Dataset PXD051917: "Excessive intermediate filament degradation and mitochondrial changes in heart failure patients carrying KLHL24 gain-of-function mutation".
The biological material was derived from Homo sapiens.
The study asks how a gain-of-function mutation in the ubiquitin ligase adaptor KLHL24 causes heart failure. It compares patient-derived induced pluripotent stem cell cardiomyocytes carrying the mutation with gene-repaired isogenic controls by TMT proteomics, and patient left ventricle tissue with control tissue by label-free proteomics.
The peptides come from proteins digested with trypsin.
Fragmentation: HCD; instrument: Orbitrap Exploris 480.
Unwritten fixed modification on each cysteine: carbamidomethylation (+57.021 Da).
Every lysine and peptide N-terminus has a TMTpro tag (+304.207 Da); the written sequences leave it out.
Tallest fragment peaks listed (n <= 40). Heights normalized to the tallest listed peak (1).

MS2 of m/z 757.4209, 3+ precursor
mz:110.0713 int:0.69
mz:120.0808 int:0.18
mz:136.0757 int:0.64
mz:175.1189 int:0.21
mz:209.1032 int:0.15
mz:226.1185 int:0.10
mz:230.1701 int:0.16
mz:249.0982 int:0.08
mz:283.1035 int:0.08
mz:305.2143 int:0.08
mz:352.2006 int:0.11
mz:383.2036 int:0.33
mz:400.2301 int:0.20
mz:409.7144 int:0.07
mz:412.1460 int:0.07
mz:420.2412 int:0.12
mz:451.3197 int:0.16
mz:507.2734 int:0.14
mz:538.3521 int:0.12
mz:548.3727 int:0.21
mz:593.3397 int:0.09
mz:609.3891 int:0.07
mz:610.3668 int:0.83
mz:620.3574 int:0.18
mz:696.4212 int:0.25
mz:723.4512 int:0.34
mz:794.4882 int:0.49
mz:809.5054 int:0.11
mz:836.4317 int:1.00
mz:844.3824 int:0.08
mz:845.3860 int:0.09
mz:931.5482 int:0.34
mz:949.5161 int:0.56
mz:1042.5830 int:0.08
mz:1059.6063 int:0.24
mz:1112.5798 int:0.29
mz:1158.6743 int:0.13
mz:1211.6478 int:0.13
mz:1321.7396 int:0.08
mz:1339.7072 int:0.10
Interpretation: DSLTDLYVQHAIPLPQR
Certainty: 99%
Elemental formula: C96[13C]7H165N25[15N]2O30; Theoretical neutral mass: 2269.2391 Da; Intensity explained: 80%; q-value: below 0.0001; Protein match: Ashwin (C2orf49, Q9BVC5); Precursor neutral mass: 2269.241 Da; Residues the ladder does not order: T4-D5, P13-L14, P15-Q16
Explained peaks:
imm H: 110.0713
imm Y: 136.0757
y1: 175.1189
internal HA: 209.1032
internal PQ: 226.1185
intact tag: 305.2143
y3-NH3: 383.2036
y3: 400.2301
b1: 420.2412
b2: 507.2734
y5-NH3: 593.3397
y5: 610.3668
b3: 620.3574
y6: 723.4512
y7: 794.4882
b5: 836.4317
y8: 931.5482
b6: 949.5161
y9-NH3: 1042.5830
y9: 1059.6063
b7: 1112.5798
y10: 1158.6743
b8: 1211.6478
y11: 1321.7396
b9: 1339.7072